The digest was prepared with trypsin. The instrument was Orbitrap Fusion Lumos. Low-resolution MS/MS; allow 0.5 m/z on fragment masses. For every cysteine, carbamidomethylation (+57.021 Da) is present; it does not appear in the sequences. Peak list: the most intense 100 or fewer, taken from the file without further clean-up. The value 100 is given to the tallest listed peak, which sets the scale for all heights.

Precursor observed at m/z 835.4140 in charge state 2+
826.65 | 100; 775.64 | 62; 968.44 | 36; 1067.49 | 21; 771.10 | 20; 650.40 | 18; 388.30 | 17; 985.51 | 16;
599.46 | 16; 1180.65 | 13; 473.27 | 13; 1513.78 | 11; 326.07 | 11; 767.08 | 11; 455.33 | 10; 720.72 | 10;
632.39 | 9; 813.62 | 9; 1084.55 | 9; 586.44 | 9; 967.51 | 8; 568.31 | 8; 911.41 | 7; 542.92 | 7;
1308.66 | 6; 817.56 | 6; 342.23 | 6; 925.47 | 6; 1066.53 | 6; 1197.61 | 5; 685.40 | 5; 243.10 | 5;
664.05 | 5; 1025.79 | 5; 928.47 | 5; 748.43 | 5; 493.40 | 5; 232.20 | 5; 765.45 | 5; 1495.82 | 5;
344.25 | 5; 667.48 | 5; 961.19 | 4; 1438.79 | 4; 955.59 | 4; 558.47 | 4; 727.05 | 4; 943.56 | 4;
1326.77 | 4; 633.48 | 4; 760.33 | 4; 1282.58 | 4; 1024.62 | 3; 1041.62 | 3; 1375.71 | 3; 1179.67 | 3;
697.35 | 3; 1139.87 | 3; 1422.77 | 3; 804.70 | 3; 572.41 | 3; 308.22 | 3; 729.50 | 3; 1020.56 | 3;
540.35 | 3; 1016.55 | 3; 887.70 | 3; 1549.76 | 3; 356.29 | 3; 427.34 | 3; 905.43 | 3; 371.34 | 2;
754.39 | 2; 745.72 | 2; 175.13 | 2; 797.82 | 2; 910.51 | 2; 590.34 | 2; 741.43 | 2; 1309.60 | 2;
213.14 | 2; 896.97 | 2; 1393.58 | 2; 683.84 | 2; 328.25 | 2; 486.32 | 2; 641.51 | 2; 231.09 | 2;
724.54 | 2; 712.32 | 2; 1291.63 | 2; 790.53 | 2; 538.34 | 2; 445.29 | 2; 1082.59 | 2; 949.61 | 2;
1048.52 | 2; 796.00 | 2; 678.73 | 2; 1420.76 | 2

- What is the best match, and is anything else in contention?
  ETLELVGYDFDRGR (99%)

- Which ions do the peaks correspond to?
  175.13 y1
232.20 y2
388.30 y3
650.40 y5
765.45 y6
928.47 y7
985.51 y8
493.40 y8++
1084.55 y9
542.92 y9++
1197.61 y10
599.46 y10++
1326.77 y11
720.72 y12++
771.10 y13++
344.25 b3
473.27 b4
586.44 b5
685.40 b6
905.43 b8
1020.56 b9
1282.58 b11
1438.79 b12
1495.82 b13
371.34 y3-NH3
486.32 y4-NH3
632.39 y5-H2O
910.51 y7-H2O
911.41 y7-NH3
967.51 y8-H2O
968.44 y8-NH3
1066.53 y9-H2O
1067.49 y9-NH3
1179.67 y10-H2O
1180.65 y10-NH3
1308.66 y11-H2O
1422.77 y12-NH3
213.14 b2-H2O
326.07 b3-H2O
455.33 b4-H2O
568.31 b5-H2O
667.48 b6-H2O
1420.76 b12-H2O
445.29 a4
826.65 precursor-H2O++
633.48 y5-H2O isotope

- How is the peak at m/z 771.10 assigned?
  mz=771.10; ion=y13++; description=the last 13 residues (TLELVGYDFDRGR), charge 2+

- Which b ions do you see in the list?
  b3, b4, b5, b6, b8, b9, b11, b12 and b13.

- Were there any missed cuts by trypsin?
  1 found, after R12.